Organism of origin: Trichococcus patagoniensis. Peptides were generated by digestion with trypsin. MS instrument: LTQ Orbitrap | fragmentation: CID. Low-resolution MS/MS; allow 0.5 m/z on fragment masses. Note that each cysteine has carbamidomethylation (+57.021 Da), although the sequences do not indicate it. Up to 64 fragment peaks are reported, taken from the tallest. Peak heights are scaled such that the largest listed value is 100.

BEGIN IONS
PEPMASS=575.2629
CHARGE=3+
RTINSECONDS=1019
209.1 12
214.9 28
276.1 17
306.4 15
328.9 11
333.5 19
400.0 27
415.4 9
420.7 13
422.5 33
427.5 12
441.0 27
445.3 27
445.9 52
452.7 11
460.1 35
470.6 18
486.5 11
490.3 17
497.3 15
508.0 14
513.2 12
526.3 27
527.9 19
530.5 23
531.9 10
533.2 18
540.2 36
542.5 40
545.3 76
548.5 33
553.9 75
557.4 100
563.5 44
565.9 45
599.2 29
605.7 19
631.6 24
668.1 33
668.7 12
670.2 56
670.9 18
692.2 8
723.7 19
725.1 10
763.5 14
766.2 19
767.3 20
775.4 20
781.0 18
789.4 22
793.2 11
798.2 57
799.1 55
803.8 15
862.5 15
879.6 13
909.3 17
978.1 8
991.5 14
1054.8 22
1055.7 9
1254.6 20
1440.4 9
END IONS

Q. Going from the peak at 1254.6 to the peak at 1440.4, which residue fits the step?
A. The peaks are 185.8 apart, matching tryptophan (W) with residue mass 186.1.

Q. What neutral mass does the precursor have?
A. A neutral mass of 1722.767 Da follows from (m/z − 1.00728) × 3.

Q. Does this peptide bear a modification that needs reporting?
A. Yes. On the peptide: oxidation on M8.

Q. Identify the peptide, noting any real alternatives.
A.
1. KAEEFSSM(ox)QAEWHK [near certain, 99%]

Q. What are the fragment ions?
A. y4 = 599.2, y5 = 670.2, b3 = 328.9, b6 = 692.2, b9^2 = 527.9, b10^2 = 563.5, b11 = 1254.6, b12 = 1440.4, b13^2 or y13-H2O^2 = 789.4, y6 or y13^2 = 798.2

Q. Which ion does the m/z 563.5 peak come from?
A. The annotation at m/z 563.5 is b10^2, which stands for the first 10 residues (KAEEFSSMQA), charge 2+.